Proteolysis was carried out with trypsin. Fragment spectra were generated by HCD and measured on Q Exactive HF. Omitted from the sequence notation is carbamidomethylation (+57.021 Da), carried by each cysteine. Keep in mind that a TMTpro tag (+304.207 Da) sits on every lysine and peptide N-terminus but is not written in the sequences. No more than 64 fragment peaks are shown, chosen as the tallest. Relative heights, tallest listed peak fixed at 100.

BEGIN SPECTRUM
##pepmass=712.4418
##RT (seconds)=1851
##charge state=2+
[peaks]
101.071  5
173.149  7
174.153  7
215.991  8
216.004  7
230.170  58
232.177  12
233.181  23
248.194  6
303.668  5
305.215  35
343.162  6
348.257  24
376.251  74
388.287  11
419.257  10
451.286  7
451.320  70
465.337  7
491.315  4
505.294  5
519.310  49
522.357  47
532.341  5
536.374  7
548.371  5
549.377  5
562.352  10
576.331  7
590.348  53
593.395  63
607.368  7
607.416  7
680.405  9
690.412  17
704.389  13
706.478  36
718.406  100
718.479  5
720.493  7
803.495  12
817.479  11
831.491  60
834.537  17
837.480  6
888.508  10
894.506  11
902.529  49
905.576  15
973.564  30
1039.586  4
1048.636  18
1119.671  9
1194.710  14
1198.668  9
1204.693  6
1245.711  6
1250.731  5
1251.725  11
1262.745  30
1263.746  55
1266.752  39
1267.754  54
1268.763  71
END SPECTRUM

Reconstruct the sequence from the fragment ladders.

Charge 2+ and m/z 712.4418 put the neutral mass of the precursor at 1422.869 Da.

y ions, from the C-terminus, starting at water plus a proton (19.018):
y1 451.320: +432.302 = K(+304.21)
y2 522.357: +71.037 = A
y3 593.395: +71.038 = A
y4 706.478: +113.083 = L/I
y5 834.537: +128.059 = Q
y6 905.576: +71.039 = A
y7 1048.636: +143.060 = E(+14.02)
Remainder from the last y ion to MH+: 375.24 = A with the terminal +304.21

Reading the b ions from the N-terminus, with a proton (1.007) as the start:
b1 376.251: +375.244 = A with the terminal +304.21
b2 519.310: +143.059 = E(+14.02)
b3 590.348: +71.038 = A
b4 718.406: +128.058 = Q
b5 831.491: +113.085 = L/I
b6 902.529: +71.038 = A
b7 973.564: +71.035 = A
The gap from the last b ion to the whole peptide (MH+, less water) is 432.30, which corresponds to K(+304.21)

The peptide in the match is AE(+14.02)AQIAAK, at 1422.869 Da by calculation. The mass differences alone cannot distinguish L from I.

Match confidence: 90%
Annotated peaks: 101.07 (immonium Q), 305.22 (whole tag), 343.16 (int(E(+14.02)AQ)), 348.26 (a1), 376.25 (b1), 451.32 (y1), 491.32 (a2), 519.31 (b2), 522.36 (y2), 562.35 (a3), 590.35 (b3), 593.40 (y3), 690.41 (a4), 706.48 (y4), 718.41 (b4), 803.50 (a5), 831.49 (b5), 834.54 (y5), 902.53 (b6), 905.58 (y6), 973.56 (b7), 1048.64 (y7)